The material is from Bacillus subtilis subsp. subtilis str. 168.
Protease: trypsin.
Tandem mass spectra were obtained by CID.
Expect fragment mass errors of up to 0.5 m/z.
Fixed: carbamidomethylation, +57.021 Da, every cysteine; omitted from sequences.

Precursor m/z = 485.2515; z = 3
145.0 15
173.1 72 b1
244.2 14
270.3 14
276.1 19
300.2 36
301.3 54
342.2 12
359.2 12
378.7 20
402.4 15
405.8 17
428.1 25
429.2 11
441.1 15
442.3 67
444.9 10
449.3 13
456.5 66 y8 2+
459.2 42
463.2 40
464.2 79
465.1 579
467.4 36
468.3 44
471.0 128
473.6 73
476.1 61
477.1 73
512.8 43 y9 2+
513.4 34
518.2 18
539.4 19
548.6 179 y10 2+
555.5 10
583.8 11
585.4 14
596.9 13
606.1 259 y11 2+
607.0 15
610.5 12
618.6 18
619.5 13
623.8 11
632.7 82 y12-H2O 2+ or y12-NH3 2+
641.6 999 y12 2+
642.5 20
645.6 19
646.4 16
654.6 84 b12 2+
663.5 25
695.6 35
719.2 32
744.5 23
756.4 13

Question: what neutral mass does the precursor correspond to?
It comes to 1452.733 Da, via (m/z − 1.00728) × 3.

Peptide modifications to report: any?
Yes, the peptide carries carbamylation on the N-terminus.

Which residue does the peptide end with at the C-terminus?
Lysine, written K.

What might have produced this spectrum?
#1 [Carbamyl]-EADALTRDHIAAK	85%

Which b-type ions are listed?
b1 and b12.